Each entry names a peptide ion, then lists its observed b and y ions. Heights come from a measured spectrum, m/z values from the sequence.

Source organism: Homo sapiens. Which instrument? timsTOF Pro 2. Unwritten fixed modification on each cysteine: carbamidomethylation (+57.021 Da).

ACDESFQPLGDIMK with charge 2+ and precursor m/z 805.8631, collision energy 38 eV
[232.075,29.9] [b2] [278.153,8.6] [y2] [347.102,44.1] [b3] [391.237,24.2] [y3]
[476.145,22.2] [b4] [506.264,28.8] [y4] [563.177,19.7] [b5] [563.286,41.2] [y5]
[676.370,32.3] [y6] [710.245,22.2] [b6] [773.423,100.0] [y7] [838.304,61.9] [b7]
[901.481,51.0] [y8] [935.356,19.1] [b8] [1048.440,17.5] [b9] [1048.550,20.9] [y9]
[1135.582,17.3] [y10] [1264.624,9.8] [y11] [1333.573,32.8] [b12] [1379.651,14.8] [y12]

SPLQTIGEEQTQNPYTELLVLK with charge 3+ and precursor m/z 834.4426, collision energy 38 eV
[260.197,76.4] [y2] [426.235,63.1] [b4] [472.349,91.8] [y4] [527.282,46.1] [b5]
[538.324,100.0] [y9++] [585.433,54.9] [y5] [640.366,84.0] [b6] [697.388,61.0] [b7]
[815.524,57.7] [y7] [826.430,67.6] [b8] [955.473,66.5] [b9] [978.587,58.2] [y8]
[988.023,11.5] [y17++] [1075.640,47.2] [y9] [1083.532,41.2] [b10]

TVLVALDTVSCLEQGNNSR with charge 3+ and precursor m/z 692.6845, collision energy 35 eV
[413.276,66.2] [b4] [484.313,71.1] [b5] [539.241,53.8] [y9++] [547.258,90.7] [y5]
[582.757,73.8] [y10++] [675.317,42.7] [y6] [796.870,27.1] [y14++] [804.359,88.9] [y7]
[813.472,74.7] [b8] [917.444,100.0] [y8] [999.572,32.9] [b10] [1077.474,56.9] [y9]
[1164.506,50.7] [y10]

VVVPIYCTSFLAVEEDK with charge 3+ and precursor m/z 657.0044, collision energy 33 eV
[262.140,50.8] [y2] [391.182,38.0] [y3] [395.265,46.3] [b4] [475.745,74.4] [y8++]
[508.349,34.7] [b5] [520.225,42.1] [y4] [619.293,100.0] [y5] [671.413,45.5] [b6]
[690.330,79.7] [y6] [803.415,33.1] [y7] [836.400,49.6] [y14++] [932.491,39.3] [b8]
[950.483,43.8] [y8] [1037.515,21.9] [y9] [1138.563,30.2] [y10] [1166.591,46.3] [b10]

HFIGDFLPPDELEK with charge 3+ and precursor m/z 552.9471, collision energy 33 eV
[285.135,45.9] [b2] [365.685,38.2] [y6++] [389.239,32.0] [y3] [398.219,34.3] [b3]
[414.211,30.4] [y7++] [415.713,31.0] [b7++] [455.240,21.9] [b4] [518.282,34.7] [y4]
[570.267,43.6] [b5] [570.280,30.8] [b10++] [633.309,19.2] [y5] [691.343,20.3] [b12++]
[717.336,91.7] [b6] [730.362,42.1] [y6] [827.415,100.0] [y7] [830.420,49.4] [b7]

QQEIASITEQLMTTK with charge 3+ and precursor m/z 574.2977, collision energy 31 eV
[248.160,39.2] [y2] [349.208,32.6] [y3] [386.167,21.7] [b3] [476.244,35.8] [y8++]
[480.249,100.0] [y4] [499.251,49.7] [b4] [570.288,27.2] [b5] [576.302,25.6] [y10++]
[593.333,56.0] [y5] [657.320,24.7] [b6] [721.391,42.5] [y6] [770.404,34.0] [b7]
[850.434,62.6] [y7] [871.452,29.6] [b8] [951.482,60.2] [y8] [1064.566,15.3] [y9]
[1128.553,30.2] [b10]

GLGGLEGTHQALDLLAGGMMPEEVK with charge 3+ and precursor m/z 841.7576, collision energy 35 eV
[601.319,100.0] [y5] [625.312,64.2] [b13++] [681.854,75.0] [b14++] [732.360,47.2] [y6]
[738.396,19.8] [b15++] [773.915,26.9] [b16++] [863.400,48.6] [y7] [920.422,48.1] [y8]
[977.443,36.8] [y9] [1048.480,42.5] [y10] [1161.564,23.6] [y11] [1249.617,20.3] [b13]

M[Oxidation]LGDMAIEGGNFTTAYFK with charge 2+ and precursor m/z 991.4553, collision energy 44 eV
[433.175,87.2] [b4] [457.245,100.0] [y3] [635.253,70.9] [b6] [748.337,64.2] [b7]
[991.422,29.1] [b10] [991.488,93.9] [y8] [1105.531,70.9] [y10] [1347.658,48.0] [y12]
[1418.695,79.7] [y13]

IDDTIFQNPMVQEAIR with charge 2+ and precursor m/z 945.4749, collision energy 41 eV
[344.145,60.4] [b3] [359.240,95.6] [y3] [445.193,36.1] [b4] [488.283,96.5] [y4]
[558.277,100.0] [b5] [616.341,45.0] [y5] [943.503,25.7] [y8] [947.447,39.1] [b8]
[1057.546,52.0] [y9] [1185.604,100.0] [y10]

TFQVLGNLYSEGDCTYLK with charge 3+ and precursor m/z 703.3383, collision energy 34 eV
[249.123,58.5] [b2] [260.197,35.8] [y2] [377.182,46.7] [b3] [400.186,60.4] [y6++]
[423.260,32.7] [y3] [476.250,66.7] [b4] [493.218,48.0] [y8++] [524.308,8.1] [y4]
[536.734,100.0] [y9++] [589.334,17.4] [b5] [618.266,46.7] [y10++] [646.356,41.4] [b6]
[674.808,7.8] [y11++] [684.339,36.5] [y5] [760.340,48.6] [y13++] [760.399,72.0] [b7]
[799.365,56.4] [y6] [816.882,46.4] [y14++] [856.387,52.3] [y7] [873.483,86.3] [b8]
[930.446,34.9] [y16++] [985.430,51.7] [y8] [1036.546,29.9] [b9] [1072.462,55.8] [y9]
[1235.525,42.4] [y10]

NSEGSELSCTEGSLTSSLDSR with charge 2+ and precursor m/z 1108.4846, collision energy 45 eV
[377.178,40.5] [y3] [388.146,65.0] [b4] [475.178,47.0] [b5] [490.262,65.5] [y4]
[577.294,43.0] [y5] [664.326,40.0] [y6] [717.305,100.0] [b7] [878.458,31.5] [y8]
[1022.511,39.0] [y10] [1151.554,13.0] [y11] [1252.602,35.0] [y12]